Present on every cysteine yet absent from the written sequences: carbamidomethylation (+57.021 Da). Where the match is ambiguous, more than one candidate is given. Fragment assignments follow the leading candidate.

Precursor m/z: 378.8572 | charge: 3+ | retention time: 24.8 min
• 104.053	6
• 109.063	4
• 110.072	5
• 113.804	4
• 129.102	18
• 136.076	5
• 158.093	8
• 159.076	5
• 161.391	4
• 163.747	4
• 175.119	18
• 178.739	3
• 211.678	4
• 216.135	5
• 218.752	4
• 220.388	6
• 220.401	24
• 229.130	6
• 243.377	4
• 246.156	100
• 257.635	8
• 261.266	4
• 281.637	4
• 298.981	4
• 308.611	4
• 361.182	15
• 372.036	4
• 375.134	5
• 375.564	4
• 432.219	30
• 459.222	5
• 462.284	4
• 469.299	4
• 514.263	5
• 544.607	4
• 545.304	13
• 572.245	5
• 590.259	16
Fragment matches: {"175.119": "y1 +R", "246.156": "y2 +A", "361.182": "y3 +D", "432.219": "y4 +A", "545.304": "y5 +I", "216.135": "b2 +SK", "459.222": "b5 +ADG", "590.259": "b6 +M", "158.093": "y1-NH3", "229.130": "y2-NH3", "572.245": "b6-H2O", "375.134": "internal-ADGM", "104.053": "M immonium"}
Candidates:
1) SKADGMIADAR 99%
Formula: C45H79N15O17S
Monoisotopic mass: 1133.5499 Da
Precursor error: -0.1 ppm
Matched intensity: 62%
Precursor neutral mass: 1133.550 Da

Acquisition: Cleaved with trypsin. Data were collected with HCD fragmentation on Q Exactive.